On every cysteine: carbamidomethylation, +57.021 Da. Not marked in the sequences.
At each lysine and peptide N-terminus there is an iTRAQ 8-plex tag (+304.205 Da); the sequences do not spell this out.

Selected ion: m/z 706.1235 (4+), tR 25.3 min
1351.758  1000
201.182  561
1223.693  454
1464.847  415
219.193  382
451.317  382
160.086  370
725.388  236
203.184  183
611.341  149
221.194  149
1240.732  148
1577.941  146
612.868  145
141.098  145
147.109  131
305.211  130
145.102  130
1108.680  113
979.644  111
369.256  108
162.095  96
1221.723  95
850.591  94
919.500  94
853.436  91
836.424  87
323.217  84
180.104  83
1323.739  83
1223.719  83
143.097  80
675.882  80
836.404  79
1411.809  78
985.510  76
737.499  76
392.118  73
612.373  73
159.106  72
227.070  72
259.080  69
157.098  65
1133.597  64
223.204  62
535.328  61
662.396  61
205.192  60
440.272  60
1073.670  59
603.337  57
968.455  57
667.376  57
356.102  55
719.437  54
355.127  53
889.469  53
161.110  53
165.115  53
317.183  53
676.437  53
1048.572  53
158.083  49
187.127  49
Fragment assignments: 451.317 y1, 611.341 y2, 725.388 y3, 853.436 y4, 968.455 y5, 737.499 b1, 369.256 b1^2, 850.591 b2, 979.644 b3, 1108.680 b4, 1223.719 b5, 1351.758 b6, 1464.847 b7, 1577.941 b8, 836.424 y4-NH3, 667.376 b6-H2O^2, 305.211 whole tag
Best hit: KLEEDQIIM(+15.99)EDQNCK - 99%
Formula: C98[13C]21H201N30[15N]3O40S2 | Calculated mass: 2820.4766 Da | Mass error: -4.1 ppm | Matched intensity: 39% | Bond coverage: 13 of 14 | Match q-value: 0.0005 | Taxon: Mus musculus

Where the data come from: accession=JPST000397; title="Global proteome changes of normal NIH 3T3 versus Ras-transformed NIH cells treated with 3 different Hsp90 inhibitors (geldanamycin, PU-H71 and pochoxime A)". This sample is of Mus musculus origin. Sample conditions: material: cultured fibroblast cells; time: 24 h treatment; medium: DMEM with 10% fetal bovine serum; mixed in run: normal NIH-3T3 and Ras-transformed NIH-3T3 cells treated with vehicle (DMSO), geldanamycin, PU-H71 or pochoxime A. enzyme=trypsin. MS instrument: TripleTOF 5600.